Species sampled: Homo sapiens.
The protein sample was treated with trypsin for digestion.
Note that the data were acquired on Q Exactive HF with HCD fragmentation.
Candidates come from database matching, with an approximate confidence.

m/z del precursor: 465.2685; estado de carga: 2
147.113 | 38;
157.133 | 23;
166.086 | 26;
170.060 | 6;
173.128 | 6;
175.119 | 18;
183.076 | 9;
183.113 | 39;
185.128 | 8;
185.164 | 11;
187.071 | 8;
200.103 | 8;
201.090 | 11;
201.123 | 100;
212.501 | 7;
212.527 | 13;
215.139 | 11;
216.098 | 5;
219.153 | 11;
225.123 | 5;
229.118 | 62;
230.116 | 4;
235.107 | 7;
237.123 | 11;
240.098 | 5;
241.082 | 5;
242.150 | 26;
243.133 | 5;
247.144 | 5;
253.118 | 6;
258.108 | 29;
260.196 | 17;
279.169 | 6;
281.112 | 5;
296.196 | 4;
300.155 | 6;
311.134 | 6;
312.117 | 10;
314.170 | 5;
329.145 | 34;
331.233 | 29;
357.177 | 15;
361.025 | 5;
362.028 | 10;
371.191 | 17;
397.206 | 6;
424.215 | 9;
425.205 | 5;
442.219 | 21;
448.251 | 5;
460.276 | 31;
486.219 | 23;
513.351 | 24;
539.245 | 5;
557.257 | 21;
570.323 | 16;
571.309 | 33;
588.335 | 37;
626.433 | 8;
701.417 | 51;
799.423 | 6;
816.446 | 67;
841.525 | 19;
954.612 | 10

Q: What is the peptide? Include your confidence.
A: LDIQEALK (confident, 99%)

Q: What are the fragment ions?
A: {"201.123": "a2", "816.446": "y7", "229.118": "b2", "701.417": "y6", "147.113": "y1", "588.335": "y5", "329.145": "int(QEA)", "571.309": "y5-NH3", "460.276": "y4", "331.233": "y3", "258.108": "int(QE)", "242.150": "int(IQ)", "486.219": "int(DIQE)", "157.133": "int(AL-CO)", "371.191": "int(IQE)", "260.196": "y2", "570.323": "y5-H2O", "357.177": "int(DIQ)", "185.128": "int(AL)", "311.134": "int(QEA-H2O)", "799.423": "y7-NH3", "314.170": "int(EAL)", "240.098": "int(QE-H2O)"}